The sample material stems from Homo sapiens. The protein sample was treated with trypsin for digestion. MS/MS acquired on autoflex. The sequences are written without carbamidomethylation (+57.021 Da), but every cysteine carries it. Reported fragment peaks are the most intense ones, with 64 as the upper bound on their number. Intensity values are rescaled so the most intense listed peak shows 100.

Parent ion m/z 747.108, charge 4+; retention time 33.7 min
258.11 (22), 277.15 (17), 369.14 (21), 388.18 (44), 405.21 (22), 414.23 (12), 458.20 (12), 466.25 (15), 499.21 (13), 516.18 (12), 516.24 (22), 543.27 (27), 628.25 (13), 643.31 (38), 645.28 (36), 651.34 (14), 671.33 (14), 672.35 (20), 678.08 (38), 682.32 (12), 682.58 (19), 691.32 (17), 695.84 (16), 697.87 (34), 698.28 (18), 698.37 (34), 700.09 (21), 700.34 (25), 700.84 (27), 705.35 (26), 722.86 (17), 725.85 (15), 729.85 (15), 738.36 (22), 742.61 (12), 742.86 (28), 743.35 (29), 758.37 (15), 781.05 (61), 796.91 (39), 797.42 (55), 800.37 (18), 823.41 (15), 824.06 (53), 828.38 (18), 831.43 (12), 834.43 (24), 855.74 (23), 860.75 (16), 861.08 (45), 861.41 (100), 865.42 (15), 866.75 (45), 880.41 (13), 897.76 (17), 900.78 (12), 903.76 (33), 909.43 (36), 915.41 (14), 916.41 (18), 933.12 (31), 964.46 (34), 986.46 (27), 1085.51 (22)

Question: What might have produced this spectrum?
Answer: STAQQELDGKPAS[Phospho]PTPVIVASHTANKEE [probable]

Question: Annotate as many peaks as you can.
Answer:
ion	m/z
y6	691.32
y7 +H	828.38
y8 +S	915.41
y9 +A	986.46
y10 +V	1085.51
y10^2	543.27
y13^2 +PVI	697.87
y15^2 +PT	796.91
y16^2 +S[Phospho]	880.41
y18^2 +PA	964.46
y18^3	643.31
y21^3 +DGK	743.35
y22^3 +L	781.05
y23^3 +E	824.06
y24^3 +Q	866.75
y25^3 +Q	909.43
y26^3 +A	933.12
y26^4	700.09
b4	388.18
b5 +Q	516.24
b6 +E	645.28
b7 +L	758.37
b25^3	861.08
y16-H3PO4^2	831.43
b5-NH3	499.21
b6-NH3	628.25
p-H2O^4	742.61
p-NH3^4	742.86
internal QE	258.11
internal LDGK	414.23
y13^2 M+1	698.37
y26^4 M+1	700.34
y15^2 M+1	797.42
b25^3 M+1	861.41